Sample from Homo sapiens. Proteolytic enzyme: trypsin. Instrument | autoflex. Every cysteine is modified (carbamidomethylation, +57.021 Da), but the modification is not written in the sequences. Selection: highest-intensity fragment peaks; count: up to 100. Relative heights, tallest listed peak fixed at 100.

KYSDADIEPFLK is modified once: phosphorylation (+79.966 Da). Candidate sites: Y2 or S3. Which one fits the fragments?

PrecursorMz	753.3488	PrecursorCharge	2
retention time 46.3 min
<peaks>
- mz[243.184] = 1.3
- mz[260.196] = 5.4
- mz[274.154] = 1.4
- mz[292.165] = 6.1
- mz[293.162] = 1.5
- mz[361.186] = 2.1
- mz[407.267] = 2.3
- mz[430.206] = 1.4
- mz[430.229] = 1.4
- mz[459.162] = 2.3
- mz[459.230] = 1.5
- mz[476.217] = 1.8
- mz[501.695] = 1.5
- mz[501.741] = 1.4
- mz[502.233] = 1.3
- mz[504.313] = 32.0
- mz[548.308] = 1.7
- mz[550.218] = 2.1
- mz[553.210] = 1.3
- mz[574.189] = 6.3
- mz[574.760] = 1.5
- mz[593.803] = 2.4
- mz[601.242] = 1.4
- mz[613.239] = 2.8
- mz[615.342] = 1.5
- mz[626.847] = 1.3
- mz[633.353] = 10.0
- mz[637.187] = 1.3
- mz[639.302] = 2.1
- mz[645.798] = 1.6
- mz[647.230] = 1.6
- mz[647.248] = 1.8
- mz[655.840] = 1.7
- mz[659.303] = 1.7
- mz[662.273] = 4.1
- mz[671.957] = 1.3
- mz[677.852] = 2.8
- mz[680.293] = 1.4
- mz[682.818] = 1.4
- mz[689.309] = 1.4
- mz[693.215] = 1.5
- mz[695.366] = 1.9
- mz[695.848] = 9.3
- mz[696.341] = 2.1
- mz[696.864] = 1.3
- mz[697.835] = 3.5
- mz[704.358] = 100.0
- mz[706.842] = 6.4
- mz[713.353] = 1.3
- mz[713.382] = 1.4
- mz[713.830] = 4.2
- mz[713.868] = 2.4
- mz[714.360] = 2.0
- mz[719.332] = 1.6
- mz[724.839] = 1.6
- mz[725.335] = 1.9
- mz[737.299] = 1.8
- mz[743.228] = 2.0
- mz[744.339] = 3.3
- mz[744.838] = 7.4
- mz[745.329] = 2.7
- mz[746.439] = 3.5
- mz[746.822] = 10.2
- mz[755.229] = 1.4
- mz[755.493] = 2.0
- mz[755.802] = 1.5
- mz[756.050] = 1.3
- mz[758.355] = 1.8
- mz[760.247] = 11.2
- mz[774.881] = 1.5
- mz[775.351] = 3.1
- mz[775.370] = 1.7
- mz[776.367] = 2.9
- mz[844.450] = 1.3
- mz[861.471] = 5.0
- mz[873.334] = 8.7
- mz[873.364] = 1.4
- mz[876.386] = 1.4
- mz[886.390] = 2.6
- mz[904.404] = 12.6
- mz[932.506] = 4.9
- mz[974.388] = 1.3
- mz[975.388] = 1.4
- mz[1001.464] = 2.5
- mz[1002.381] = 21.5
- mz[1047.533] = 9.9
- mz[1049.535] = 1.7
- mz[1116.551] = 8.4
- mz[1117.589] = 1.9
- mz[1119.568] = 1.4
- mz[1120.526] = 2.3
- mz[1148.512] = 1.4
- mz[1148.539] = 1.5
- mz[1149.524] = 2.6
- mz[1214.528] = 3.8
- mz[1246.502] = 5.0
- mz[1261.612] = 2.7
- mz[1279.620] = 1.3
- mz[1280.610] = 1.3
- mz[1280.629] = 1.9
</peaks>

Localized to S3: KYS(ph)DADIEPFLK. The observation of b2 at 292.165 and y10 at 1214.528 is consistent with S3 and inconsistent with Y2.

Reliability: high, 99%
Fragment matches: {"y2": 260.196, "y3": 407.267, "y4": 504.313, "y5": 633.353, "y6": 746.439, "y7": 861.471, "y8": 932.506, "y9": 1047.533, "y10": 1214.528, "y11²⁺": 689.309, "b2": 292.165, "b3": 459.162, "b4": 574.189, "b6": 760.247, "b7": 873.334, "b8": 1002.381, "b8²⁺": 501.695, "b9²⁺": 550.218, "b10": 1246.502, "b11²⁺": 680.293, "y5-H2O": 615.342, "y7-NH3": 844.450, "y10-H3PO4": 1116.551, "y11-H3PO4": 1279.620, "b2-H2O": 274.154, "b3-H3PO4": 361.186, "b4-H3PO4": 476.217, "b6-H3PO4": 662.273, "b6-NH3": 743.228, "b7-H3PO4": 775.370, "b8-H3PO4": 904.404, "b9-H3PO4": 1001.464, "b10-H3PO4": 1148.539, "b10-H3PO4²⁺": 574.760, "b11-H3PO4": 1261.612, "a8": 974.388, "precursor-H3PO4²⁺": 704.358, "precursor-H2O²⁺": 744.339, "precursor-NH3²⁺": 744.838, "a8+i": 975.388, "y11-H3PO4+i": 1280.629}